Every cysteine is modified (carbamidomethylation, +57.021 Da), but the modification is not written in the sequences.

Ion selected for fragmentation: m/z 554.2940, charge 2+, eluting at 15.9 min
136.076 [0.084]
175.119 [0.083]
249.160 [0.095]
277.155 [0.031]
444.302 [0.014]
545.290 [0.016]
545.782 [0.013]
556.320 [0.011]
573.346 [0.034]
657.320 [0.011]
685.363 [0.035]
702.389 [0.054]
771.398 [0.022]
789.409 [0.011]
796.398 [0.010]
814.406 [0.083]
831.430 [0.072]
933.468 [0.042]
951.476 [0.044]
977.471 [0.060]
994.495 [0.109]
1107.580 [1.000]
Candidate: EYEIERLR (0.75); alternatively EYIEERLR (0.15)
The order of two neighbouring residues is in doubt.
Measured neutral mass: 1106.573 Da
Fragment annotation, assuming the first:
- prec, 1107.58
- Imm-Y, 136.08
- y1, 175.12
- b7, 933.47
- y4, 573.35
- prec-H2O++, 545.29
- y3, 444.30
- prec-NH3++, 545.78
- y4-NH3, 556.32

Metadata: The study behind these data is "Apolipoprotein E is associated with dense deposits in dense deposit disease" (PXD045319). The sample under study is from Homo sapiens. Conditions of this sample: material: laser-microdissected glomeruli (FFPE kidney biopsy). Cleavage enzyme: trypsin.